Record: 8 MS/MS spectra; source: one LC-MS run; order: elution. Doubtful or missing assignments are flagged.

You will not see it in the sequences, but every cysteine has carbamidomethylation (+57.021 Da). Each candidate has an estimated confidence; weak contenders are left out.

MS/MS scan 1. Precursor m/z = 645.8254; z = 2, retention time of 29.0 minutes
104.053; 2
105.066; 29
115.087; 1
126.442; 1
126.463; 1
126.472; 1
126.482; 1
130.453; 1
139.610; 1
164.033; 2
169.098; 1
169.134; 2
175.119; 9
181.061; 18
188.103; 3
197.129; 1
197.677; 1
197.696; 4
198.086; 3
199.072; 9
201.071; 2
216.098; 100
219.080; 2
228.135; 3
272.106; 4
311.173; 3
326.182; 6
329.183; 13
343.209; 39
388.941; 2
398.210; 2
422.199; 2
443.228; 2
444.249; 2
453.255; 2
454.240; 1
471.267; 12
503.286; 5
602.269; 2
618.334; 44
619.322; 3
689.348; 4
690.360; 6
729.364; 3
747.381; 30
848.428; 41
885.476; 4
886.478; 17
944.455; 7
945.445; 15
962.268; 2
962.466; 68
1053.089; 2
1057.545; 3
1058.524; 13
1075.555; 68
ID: SQLNTEFQPAR
How sure: confident, 99%
Elemental formula: C55H87N17O19
Matched intensity: 80%
Cleavages seen: 8 of 10
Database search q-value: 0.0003
Precursor neutral mass: 1289.636 Da
Interpreted peaks: [(216.098, "b2"), (962.466, "y8"), (1075.555, "y9"), (618.334, "y5"), (848.428, "y7"), (343.209, "y3"), (747.381, "y6"), (945.445, "y8-17"), (329.183, "b3"), (1058.524, "y9-17"), (471.267, "y4"), (175.119, "y1"), (199.072, "b2-17"), (944.455, "y8-18"), (326.182, "y3-17"), (1057.545, "y9-18"), (188.103, "a2"), (311.173, "b3-18"), (228.135, "int(LN)"), (729.364, "y6-18"), (198.086, "b2-18"), (453.255, "y4-18"), (443.228, "b4"), (454.240, "y4-17"), (169.098, "int(PA)")]

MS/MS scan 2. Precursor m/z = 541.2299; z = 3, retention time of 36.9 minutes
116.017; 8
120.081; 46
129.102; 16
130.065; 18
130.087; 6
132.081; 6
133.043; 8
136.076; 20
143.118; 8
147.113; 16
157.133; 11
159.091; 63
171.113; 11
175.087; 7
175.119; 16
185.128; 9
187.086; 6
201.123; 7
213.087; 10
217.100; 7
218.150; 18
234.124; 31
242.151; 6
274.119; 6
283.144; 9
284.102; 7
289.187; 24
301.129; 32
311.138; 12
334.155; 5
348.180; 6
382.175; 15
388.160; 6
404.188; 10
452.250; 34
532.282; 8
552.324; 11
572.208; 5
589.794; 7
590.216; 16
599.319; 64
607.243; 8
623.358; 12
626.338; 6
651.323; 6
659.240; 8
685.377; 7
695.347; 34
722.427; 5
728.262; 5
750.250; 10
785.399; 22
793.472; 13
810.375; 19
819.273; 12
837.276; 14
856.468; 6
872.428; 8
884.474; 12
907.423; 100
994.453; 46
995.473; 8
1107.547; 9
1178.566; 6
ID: YHSSDCSWFYAAK
How sure: confident, 99%
Elemental formula: C74H96N18O22S
Matched intensity: 49%
Cleavages seen: 10 of 12
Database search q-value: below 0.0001
Precursor neutral mass: 1620.668 Da
Interpreted peaks: [(599.319, "y5"), (159.091, "imm. W"), (120.081, "imm. F"), (452.250, "y4"), (301.129, "b2"), (289.187, "y3"), (785.399, "y6"), (136.076, "imm. Y"), (218.150, "y2"), (590.216, "b5"), (147.113, "y1"), (129.102, "y1-18"), (382.175, "int(FYA)"), (837.276, "b7"), (819.273, "b7-18"), (311.138, "int(FY)"), (750.250, "b6"), (283.144, "int(FY-28)"), (872.428, "y7"), (133.043, "imm. C(cam)"), (201.123, "y2-17"), (130.087, "y1-17"), (388.160, "b3"), (274.119, "int(SW)"), (334.155, "int(WF)"), (572.208, "b5-18")]

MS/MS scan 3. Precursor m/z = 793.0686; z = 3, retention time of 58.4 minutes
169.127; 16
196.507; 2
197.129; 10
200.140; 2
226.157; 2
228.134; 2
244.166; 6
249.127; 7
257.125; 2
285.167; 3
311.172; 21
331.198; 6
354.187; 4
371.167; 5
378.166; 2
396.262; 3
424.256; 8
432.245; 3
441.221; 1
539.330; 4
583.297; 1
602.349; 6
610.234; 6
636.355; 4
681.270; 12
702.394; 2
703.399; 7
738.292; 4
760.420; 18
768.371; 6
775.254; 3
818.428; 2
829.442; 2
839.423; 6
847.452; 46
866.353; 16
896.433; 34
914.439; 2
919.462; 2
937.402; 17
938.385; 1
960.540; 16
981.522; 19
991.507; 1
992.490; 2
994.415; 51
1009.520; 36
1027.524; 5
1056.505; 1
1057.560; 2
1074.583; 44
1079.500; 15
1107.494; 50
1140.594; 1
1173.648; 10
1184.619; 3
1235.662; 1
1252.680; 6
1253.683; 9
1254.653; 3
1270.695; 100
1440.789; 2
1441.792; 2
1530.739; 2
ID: RQS[+79.9663]SAAGQAGLPVNLSGTGLTSPK
How sure: leaning, 70%
Lower-ranked matches: RQSS[+79.9663]AAGQAGLPVNLSGTGLTSPK - doubtful, 30%
The fragments leave the site open.
Precursor neutral mass: 2376.184 Da
Interpreted peaks (best match): [(1270.695, "y13"), (994.415, "b10"), (1107.494, "b11"), (847.452, "y9"), (1074.583, "y11"), (1009.520, "b11-98"), (896.433, "b10-98"), (311.172, "int(PVN)"), (760.420, "y8"), (960.540, "y10"), (866.353, "b8"), (1079.500, "a11"), (681.270, "b6"), (1173.648, "y12"), (197.129, "int(PV)"), (1253.683, "y13-17"), (424.256, "int(LPVN)"), (703.399, "y7"), (768.371, "b8-98"), (331.198, "y3"), (610.234, "b5"), (602.349, "y6"), (244.166, "y2"), (1252.680, "y13-18"), (354.187, "b3-98"), (738.292, "b7"), (285.167, "b2"), (432.245, "y4"), (200.140, "int(NL-28)"), (1057.560, "y11-17"), (257.125, "int(AGQ)"), (829.442, "y9-18"), (228.134, "int(NL)"), (1530.739, "b15"), (226.157, "y2-18"), (583.297, "b6-98"), (441.221, "b4-98")]

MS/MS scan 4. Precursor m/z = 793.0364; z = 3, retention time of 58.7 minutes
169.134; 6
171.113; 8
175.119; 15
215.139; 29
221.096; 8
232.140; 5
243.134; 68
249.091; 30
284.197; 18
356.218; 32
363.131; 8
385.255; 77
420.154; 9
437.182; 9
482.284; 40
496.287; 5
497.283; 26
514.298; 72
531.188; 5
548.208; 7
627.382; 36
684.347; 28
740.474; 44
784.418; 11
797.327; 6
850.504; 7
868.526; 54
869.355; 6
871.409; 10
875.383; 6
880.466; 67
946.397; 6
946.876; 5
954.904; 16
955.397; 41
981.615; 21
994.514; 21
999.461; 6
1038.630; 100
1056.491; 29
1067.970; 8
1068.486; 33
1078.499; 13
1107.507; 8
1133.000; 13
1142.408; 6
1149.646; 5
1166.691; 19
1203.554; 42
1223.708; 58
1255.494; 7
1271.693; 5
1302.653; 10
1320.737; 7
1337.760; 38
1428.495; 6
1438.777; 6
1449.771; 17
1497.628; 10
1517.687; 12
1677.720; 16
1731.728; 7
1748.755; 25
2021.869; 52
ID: none found
Precursor neutral mass: 2376.087 Da

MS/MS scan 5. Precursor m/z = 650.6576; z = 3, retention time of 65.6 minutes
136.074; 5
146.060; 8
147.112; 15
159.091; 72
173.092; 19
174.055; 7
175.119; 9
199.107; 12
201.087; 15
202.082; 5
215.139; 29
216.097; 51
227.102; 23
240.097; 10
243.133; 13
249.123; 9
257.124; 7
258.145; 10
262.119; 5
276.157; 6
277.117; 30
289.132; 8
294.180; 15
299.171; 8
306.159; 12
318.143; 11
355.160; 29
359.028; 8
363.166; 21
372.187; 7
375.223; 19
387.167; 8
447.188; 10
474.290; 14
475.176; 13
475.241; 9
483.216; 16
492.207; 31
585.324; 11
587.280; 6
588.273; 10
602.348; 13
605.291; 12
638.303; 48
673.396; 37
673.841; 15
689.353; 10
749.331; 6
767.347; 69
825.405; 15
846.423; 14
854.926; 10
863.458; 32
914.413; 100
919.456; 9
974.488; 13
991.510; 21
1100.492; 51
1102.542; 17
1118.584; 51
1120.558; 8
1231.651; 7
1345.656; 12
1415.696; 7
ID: TNFEIPEQQW[+3.9949]AQVVEK
How sure: fairly confident, 90%
Elemental formula: C87H132N22O29
Matched intensity: 39%
Cleavages seen: 11 of 15
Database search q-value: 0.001
Precursor neutral mass: 1948.951 Da
Interpreted peaks: [(159.091, "imm. W"), (216.097, "b2"), (863.458, "y7"), (492.207, "b4"), (355.160, "int(PEQ)"), (991.510, "y8"), (363.166, "b3"), (375.223, "y3"), (1102.542, "y9-17"), (483.216, "int(PEQQ)"), (147.112, "y1"), (474.290, "y4"), (846.423, "y7-17"), (475.176, "b4-17"), (602.348, "y5"), (974.488, "y8-17"), (605.291, "b5"), (1345.656, "y11"), (585.324, "y5-17"), (258.145, "y2-18"), (588.273, "b5-17"), (299.171, "int(AQV)"), (587.280, "b5-18"), (276.157, "y2")]

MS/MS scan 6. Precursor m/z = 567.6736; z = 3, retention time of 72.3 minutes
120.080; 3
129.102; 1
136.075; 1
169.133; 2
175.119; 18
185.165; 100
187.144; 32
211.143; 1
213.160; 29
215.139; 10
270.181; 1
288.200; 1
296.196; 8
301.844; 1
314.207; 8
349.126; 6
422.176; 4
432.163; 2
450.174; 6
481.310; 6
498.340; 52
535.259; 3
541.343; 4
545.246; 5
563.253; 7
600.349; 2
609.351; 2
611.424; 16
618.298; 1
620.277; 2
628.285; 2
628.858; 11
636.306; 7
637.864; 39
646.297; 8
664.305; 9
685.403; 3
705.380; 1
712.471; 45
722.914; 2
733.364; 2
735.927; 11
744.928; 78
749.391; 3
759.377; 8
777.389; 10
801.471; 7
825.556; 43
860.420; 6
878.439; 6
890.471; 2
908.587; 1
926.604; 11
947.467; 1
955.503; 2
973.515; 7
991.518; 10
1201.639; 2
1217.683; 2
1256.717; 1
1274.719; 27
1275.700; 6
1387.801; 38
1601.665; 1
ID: VITLGGD[-18.0106]HTITLPLLR
How sure: fairly confident, 85%
Elemental formula: C78H133N21O21
Matched intensity: 81%
Cleavages seen: 12 of 15
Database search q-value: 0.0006
Precursor neutral mass: 1699.999 Da
Interpreted peaks: [(185.165, "a2"), (744.928, "y14^2"), (498.340, "y4"), (712.471, "y6"), (825.556, "y7"), (637.864, "y12^2"), (1387.801, "y13"), (187.144, "int(IT-28)"), (213.160, "b2"), (1274.719, "y12"), (175.119, "y1"), (611.424, "y5"), (628.858, "y12-18^2"), (926.604, "y8"), (735.927, "y14-18^2"), (215.139, "int(IT)"), (314.207, "b3"), (296.196, "b3-18"), (801.471, "y15^2"), (349.126, "int(GGD[-18.0106]H)"), (481.310, "y4-17"), (685.403, "y13-18^2"), (600.349, "y11-18^2"), (609.351, "y11^2"), (288.200, "y2"), (1256.717, "y12-18"), (908.587, "y8-18"), (211.143, "int(LP)")]

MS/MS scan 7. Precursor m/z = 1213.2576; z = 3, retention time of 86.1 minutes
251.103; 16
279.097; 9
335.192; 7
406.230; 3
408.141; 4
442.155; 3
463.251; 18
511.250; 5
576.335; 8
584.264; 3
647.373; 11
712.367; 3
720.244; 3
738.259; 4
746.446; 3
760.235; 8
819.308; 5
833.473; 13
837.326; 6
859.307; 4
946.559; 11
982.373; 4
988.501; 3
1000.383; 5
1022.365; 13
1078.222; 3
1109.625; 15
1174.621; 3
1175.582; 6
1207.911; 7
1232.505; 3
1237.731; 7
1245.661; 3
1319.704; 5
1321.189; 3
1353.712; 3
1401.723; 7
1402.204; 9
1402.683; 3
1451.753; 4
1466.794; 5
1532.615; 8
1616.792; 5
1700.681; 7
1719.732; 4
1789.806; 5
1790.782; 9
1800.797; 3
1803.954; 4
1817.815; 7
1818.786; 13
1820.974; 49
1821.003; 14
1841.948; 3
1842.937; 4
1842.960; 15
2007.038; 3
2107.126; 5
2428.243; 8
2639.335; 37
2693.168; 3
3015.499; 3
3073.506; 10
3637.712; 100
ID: DYEGTGDVYPLGQDVSVPGSLNDKYLSVAIGASTK with a sodium ion in place of a proton (+21.982 Da) (unlocalised)
How sure: fairly confident, 90%
Precursor neutral mass: 3636.751 Da
Interpreted peaks: [(1820.974, "y18"), (463.251, "y5"), (251.103, "a2"), (1109.625, "y11"), (833.473, "y9"), (946.559, "y10"), (647.373, "y7"), (279.097, "b2"), (576.335, "y6"), (1532.615, "b14"), (2428.243, "y24"), (1237.731, "y12"), (1700.681, "b16-18"), (335.192, "y3"), (837.326, "b8"), (819.308, "b8-18"), (1616.792, "b31^2"), (1466.794, "y14"), (1319.704, "y26^2"), (1000.383, "b9"), (982.373, "b9-18"), (1803.954, "y18-17"), (738.259, "b7"), (408.141, "b3"), (584.264, "int(PGSLND)"), (3015.499, "y29"), (406.230, "y4"), (746.446, "y8"), (720.244, "b7-18")]

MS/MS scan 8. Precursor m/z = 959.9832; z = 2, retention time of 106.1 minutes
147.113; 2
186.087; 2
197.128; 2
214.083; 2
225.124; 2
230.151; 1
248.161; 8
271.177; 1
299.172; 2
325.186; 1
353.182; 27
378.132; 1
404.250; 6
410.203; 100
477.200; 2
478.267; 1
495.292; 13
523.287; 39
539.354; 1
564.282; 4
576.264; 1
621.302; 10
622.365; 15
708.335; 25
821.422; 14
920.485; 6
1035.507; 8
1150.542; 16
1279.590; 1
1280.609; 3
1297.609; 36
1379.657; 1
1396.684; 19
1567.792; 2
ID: [-18.0106]-EIQGLVFDDVLSGCGVTK
How sure: leaning, 75%
Precursor neutral mass: 1917.952 Da
Interpreted peaks: [(410.203, "b4"), (523.287, "b5"), (1297.609, "y12"), (353.182, "b3"), (708.335, "y7"), (1396.684, "y13"), (1150.542, "y11"), (821.422, "y8"), (495.292, "a5"), (621.302, "y6"), (1035.507, "y10"), (248.161, "y2"), (920.485, "y9"), (404.250, "y4"), (564.282, "y5"), (186.087, "int(QG)"), (477.200, "int(VFDD)"), (225.124, "b2"), (197.128, "a2"), (147.113, "y1"), (299.172, "int(IQG)"), (1379.657, "y13-17"), (378.132, "int(FDD)"), (230.151, "y2-18"), (1279.590, "y12-18"), (325.186, "a3")]

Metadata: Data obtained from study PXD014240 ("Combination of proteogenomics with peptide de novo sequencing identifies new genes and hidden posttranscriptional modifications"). The biological material was derived from Sordaria macrospora. Proteolysis: trypsin.